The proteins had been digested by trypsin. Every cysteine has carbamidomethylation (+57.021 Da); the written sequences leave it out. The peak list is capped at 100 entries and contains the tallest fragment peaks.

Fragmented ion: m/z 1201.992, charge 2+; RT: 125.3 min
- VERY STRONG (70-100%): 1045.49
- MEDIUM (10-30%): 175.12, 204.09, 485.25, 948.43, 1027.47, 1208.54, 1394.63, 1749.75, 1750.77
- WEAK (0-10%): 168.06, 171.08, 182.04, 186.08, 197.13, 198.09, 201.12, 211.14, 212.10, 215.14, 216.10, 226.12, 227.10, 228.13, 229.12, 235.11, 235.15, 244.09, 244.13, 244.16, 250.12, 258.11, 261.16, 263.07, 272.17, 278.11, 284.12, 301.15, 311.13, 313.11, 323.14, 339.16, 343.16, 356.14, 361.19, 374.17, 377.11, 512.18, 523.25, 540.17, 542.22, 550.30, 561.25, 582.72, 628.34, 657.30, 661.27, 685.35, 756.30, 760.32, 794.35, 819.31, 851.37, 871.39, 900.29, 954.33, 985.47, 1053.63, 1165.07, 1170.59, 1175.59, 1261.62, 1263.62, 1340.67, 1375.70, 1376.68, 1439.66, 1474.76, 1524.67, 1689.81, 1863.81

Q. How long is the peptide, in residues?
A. It has 19 residues.

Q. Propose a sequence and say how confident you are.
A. DM(ox)NYNPEEWYPPGHGDFYR (99%)

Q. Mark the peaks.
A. 175.12 [y1] | 485.25 [y3] | 657.30 [y5] | 794.35 [y6] | 851.37 [y7] | 948.43 [y8] | 1045.49 [y9] | 523.25 [y9 2+] | 1208.54 [y10] | 1394.63 [y11] | 1749.75 [y14] | 1863.81 [y15] | 263.07 [b2] | 377.11 [b3] | 540.17 [b4] | 1027.47 [y9-H2O] | 313.11 [b3-CH4SO] | 512.18 [a4] | 212.10 [int NP] | 227.10 [int PE] | 250.12 [int NY-CO] | 278.11 [int NY] | 356.14 [int PEE] | 542.22 [int PEEW] | 1750.77 [y14 isotope]

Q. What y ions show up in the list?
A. y1, y3, y5, y6, y7, y8, y9, y10, y11, y14 and y15.

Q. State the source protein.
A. UTP--glucose-1-phosphate uridylyltransferase (A0A3Q0KM39), residues 213 to 231.